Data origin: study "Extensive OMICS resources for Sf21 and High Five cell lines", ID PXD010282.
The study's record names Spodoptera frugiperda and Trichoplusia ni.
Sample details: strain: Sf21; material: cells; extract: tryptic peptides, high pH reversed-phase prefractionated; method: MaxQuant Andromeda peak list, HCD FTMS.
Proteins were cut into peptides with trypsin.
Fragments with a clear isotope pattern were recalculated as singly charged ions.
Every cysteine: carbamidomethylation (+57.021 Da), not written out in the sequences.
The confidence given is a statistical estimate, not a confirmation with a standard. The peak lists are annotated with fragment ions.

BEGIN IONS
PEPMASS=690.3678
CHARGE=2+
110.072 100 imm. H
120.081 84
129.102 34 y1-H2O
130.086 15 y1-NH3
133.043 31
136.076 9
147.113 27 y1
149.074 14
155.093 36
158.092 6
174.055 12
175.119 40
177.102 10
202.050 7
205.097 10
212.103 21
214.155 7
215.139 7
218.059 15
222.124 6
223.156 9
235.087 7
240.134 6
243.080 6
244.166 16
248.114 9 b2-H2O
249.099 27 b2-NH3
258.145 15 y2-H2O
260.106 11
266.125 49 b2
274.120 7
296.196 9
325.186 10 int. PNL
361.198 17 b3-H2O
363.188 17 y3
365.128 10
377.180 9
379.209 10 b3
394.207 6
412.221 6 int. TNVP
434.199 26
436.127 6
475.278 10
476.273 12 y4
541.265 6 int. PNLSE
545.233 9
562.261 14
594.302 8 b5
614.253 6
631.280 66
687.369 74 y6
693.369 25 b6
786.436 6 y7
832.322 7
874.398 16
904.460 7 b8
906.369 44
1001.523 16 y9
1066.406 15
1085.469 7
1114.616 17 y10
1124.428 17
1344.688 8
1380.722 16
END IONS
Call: HQITNVPNLSEK
Assignment confidence: secure
Alternatives: none close
Modifications: none
Precursor error: +0.4 ppm
Observed mass: 1378.721 Da
Order not shown by the fragments: H1-Q2, T4-N5, P7-N8, S10-E11